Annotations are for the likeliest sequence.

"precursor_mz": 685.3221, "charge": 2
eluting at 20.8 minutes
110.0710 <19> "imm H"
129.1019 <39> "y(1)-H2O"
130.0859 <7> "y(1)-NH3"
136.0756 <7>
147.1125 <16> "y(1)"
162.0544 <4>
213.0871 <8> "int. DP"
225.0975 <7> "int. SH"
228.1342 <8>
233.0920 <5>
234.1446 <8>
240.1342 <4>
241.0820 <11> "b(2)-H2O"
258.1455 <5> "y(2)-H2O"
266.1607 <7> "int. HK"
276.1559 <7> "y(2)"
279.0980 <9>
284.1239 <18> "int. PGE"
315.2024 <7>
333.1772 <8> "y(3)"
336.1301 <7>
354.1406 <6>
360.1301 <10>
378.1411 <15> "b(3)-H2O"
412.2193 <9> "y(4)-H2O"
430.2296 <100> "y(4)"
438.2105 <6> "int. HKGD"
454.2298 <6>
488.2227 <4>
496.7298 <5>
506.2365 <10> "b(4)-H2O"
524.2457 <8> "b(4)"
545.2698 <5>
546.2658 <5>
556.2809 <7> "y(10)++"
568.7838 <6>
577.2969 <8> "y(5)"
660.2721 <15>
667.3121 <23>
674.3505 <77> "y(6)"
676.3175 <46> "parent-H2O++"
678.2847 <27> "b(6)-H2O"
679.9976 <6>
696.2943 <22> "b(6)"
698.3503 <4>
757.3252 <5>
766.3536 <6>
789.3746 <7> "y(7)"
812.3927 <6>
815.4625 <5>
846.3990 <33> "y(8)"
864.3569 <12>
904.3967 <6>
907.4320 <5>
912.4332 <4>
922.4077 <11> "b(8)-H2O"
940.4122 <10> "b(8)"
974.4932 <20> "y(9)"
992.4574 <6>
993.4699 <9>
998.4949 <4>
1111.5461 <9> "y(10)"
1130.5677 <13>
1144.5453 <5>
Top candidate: [Acetyl]-ESHKGDPFPGEK
Conf.: 0.85
Mods: acetylation on the N-terminus
Precursor error: -1.0 ppm
Cleavages seen: 10 of 11
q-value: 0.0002
Precursor neutral mass: 1368.630 Da
Order not shown by the fragments: E1-S2

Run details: Organism: Prevotella intermedia ATCC 25611 = DSM 20706. Cells lysed and fractionated; SDS-PAGE into 12 gel segments, in-gel trypsin digestion; Dionex UHPLC with Orbitrap Fusion Lumos, FAIMS, HCD/CID/ETD/EThcD. Recorded for this sample: strain: ATCC 25611. Protein digestion was performed with trypsin. Instrument of acquisition: Orbitrap Fusion Lumos.